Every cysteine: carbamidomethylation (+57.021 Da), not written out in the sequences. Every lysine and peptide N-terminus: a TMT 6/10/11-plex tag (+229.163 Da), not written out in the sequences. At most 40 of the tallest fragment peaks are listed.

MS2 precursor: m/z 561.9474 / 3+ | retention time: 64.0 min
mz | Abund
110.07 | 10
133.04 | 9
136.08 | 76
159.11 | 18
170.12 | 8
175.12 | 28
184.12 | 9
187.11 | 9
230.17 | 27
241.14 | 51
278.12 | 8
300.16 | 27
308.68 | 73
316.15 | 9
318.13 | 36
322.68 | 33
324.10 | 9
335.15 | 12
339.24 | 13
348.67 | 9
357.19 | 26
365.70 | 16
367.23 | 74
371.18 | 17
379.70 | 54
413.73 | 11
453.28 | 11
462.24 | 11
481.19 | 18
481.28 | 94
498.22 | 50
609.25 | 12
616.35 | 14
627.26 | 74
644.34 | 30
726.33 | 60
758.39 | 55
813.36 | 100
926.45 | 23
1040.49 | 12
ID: HNYNLSVEYCR (0.99)
Molecular formula: C70[13C]4H111N20[15N]O22S; Calculated mass: 1682.8038 Da; Bonds covered: 10 of 10; Protein: Methyltransferase type 12 (Dhaf_4464, B8FVR5); Location: 499-509; Observed mass: 1682.820 Da
Peak labels: immonium H 110.07 | immonium C(cam) 133.04 | immonium Y 136.08 | int(SV-CO) 159.11 | y1 175.12 | b1^2 184.12 | int(SV) 187.11 | intact tag 230.17 | b2^2 241.14 | int(NY) 278.12 | int(SVE) 316.15 | y2-NH3 318.13 | b3^2 322.68 | int(YC) 324.10 | y2 335.15 | a1 339.24 | b1 367.23 | b4-NH3^2 371.18 | b4^2 379.70 | a2 453.28 | y3-NH3 481.19 | b2 481.28 | y3 498.22 | y4-H2O 609.25 | a3 616.35 | y4 627.26 | b3 644.34 | y5 726.33 | b4 758.39 | y6 813.36 | y7 926.45 | y8 1040.49

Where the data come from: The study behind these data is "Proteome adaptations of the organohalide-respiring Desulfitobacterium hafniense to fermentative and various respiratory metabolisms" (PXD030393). Origin (species): Desulfitobacterium hafniense DCB-2. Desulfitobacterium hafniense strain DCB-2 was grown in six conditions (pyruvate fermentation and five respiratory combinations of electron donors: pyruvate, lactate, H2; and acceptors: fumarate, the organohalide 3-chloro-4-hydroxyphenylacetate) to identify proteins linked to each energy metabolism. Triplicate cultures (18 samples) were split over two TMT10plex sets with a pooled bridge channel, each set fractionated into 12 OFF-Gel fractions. Experimental condition: strain: DCB-2; material: cells; extract: OFF-Gel peptide fraction; fraction: 09. Proteins were digested with trypsin. The peptide ions were fragmented by HCD; the mass spectrometer was Orbitrap Fusion Lumos.